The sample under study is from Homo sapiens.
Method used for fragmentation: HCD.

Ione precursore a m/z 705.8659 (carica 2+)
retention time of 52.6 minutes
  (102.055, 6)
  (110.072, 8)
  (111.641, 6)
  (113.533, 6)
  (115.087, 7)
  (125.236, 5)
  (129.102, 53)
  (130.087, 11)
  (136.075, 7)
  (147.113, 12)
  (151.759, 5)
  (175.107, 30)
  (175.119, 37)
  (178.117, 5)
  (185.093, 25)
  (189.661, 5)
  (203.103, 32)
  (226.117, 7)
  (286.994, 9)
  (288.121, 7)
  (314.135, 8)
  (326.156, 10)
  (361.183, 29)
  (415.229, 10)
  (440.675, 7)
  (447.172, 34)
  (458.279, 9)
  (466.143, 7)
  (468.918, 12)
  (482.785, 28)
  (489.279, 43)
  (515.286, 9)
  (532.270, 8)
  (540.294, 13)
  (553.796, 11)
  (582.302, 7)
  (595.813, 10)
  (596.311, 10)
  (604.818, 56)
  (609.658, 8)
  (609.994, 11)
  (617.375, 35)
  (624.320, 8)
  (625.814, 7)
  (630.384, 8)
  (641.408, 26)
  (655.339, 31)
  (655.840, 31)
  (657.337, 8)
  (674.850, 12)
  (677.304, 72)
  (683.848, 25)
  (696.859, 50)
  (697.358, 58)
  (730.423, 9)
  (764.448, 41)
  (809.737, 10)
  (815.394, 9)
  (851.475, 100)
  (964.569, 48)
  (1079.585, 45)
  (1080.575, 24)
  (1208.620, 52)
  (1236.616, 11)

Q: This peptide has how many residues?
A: Residue count: 12.

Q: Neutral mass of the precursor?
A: The calculation (m/z − 1.00728) × 2 returns 1409.717 Da.

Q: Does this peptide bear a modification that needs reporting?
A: Nope.

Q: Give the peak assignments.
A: y1 +R 175.119 | y3 +GE 361.183 | y4 +K 489.279 | y5 +K 617.375 | y6 +F 764.448 | y7 +S 851.475 | y8 +L 964.569 | y8^2 482.785 | y9 +D 1079.585 | y9^2 540.294 | y10 +E 1208.620 | y10^2 604.818 | y11^2 +T 655.339 | b2 +TT 203.103 | b4 +ED 447.172 | b11 1236.616 | y10-H2O^2 595.813 | y10-NH3^2 596.311 | b2-H2O 185.093 | b3-H2O 314.135 | a2 175.107 | precursor-H2O^2 696.859 | precursor-NH3^2 697.358 | imm. E 102.055 | y11^2 iso1 655.840

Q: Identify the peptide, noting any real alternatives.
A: TTEDLSFKKGER - 0.99

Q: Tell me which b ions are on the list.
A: b2, b4 and b11.

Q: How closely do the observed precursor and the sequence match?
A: Expected m/z 705.8648; deviation +1.6 ppm.

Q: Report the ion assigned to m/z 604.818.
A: m/z 604.818 = y10^2; the last 10 residues (EDLSFKKGER), charge 2+.

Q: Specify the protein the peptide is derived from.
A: Tyrosine-protein kinase Yes (YES1, P07947), residues 106 to 117.